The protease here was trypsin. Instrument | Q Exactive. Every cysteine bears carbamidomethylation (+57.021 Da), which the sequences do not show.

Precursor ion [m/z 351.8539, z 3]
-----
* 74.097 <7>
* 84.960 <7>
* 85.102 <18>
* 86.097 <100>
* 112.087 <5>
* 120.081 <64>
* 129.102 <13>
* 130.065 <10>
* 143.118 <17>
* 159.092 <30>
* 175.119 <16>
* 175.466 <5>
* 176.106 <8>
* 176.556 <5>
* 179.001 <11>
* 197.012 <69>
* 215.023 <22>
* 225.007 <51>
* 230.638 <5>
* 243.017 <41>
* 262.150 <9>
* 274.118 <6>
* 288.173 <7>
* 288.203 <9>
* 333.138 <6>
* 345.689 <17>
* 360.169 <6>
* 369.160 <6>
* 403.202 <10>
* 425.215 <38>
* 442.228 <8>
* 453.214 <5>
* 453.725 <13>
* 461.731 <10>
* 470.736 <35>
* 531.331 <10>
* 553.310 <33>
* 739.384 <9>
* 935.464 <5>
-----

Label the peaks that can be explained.
86.10 imm L/I; 112.09 imm R-NH3; 143.12 a2; 159.09 imm W; 175.12 y1; 262.15 y2; 274.12 internal SW; 425.22 y3; 442.23 y7++; 461.73 y8-H2O++; 470.74 y8++; 553.31 y4; 739.38 y5

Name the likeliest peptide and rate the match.
IGGSWKYSR
Assignment confidence: 0.99

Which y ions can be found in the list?
y1, y2, y3, y4, y5, y7 and y8.

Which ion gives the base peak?
m/z 86.097 corresponds to imm L/I, i.e. the immonium ion of leucine or isoleucine.